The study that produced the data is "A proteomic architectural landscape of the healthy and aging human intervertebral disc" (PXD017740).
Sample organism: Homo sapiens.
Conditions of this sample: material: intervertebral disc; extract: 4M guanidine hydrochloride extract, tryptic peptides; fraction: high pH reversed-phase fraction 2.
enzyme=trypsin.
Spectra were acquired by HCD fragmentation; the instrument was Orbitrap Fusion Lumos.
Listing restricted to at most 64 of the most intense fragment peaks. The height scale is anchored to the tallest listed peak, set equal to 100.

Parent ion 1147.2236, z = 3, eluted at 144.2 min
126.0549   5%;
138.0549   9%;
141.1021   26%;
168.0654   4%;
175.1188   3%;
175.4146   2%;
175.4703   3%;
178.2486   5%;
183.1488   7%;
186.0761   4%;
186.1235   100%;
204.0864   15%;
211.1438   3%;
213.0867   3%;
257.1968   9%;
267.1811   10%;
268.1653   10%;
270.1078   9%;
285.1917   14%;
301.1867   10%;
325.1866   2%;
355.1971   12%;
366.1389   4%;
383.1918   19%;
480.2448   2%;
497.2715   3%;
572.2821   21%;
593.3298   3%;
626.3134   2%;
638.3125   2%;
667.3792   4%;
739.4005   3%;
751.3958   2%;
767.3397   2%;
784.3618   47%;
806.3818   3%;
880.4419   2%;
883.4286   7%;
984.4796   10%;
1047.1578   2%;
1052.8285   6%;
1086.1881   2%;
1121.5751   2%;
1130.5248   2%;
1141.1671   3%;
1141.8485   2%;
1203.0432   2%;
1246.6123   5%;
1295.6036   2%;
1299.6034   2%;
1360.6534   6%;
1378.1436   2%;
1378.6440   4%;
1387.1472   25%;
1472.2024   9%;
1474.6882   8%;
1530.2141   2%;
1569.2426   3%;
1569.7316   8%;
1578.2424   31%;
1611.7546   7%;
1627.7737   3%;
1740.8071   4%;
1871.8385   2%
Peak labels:
m/z 175.1188: y1 +R
m/z 572.2821: y4 +SYF
m/z 784.3618: y6 +PD
m/z 883.4286: y7 +V
m/z 984.4796: y8 +T
m/z 1246.6123: y10 +VY
m/z 1360.6534: y11 +N
m/z 1474.6882: y12 +N
m/z 1611.7546: y13 +H
m/z 806.3818: y13^2
m/z 1740.8071: y14 +E
m/z 1871.8385: y15 +M
m/z 1203.0432: y19^2
m/z 1387.1472: y23^2
m/z 1472.2024: y25^2 +GL
m/z 1578.2424: y27^2 +PD
m/z 1627.7737: y28^2 +V
m/z 186.1235: b1 +(+57.02)-K
m/z 285.1917: b2 +V
m/z 497.2715: b4 +PD
m/z 667.3792: b6 +GL
m/z 767.3397: y6-NH3
m/z 1130.5248: y9-NH3
m/z 1378.1436: y23-H2O^2
m/z 1378.6440: y23-NH3^2
m/z 1569.2426: y27-H2O^2
m/z 1569.7316: y27-NH3^2
m/z 267.1811: b2-H2O
m/z 268.1653: b2-NH3
m/z 480.2448: b4-NH3
m/z 325.1866: b6-H2O^2
m/z 257.1968: a2
m/z 183.1488: int LP-CO
m/z 211.1438: int LP
m/z 213.0867: int PD
m/z 270.1078: int PDG
m/z 355.1971: int GLPS
m/z 383.1918: int PDGL
m/z 626.3134: int PSALEQ
Leading candidate: (+57.02)-KVPDGLPSALEQLYMEHNNVYTVPDSYFR - favoured; alternatively K(+57.02)VPDGLPSALEQLYMEHNNVYTVPDSYFR - outside chance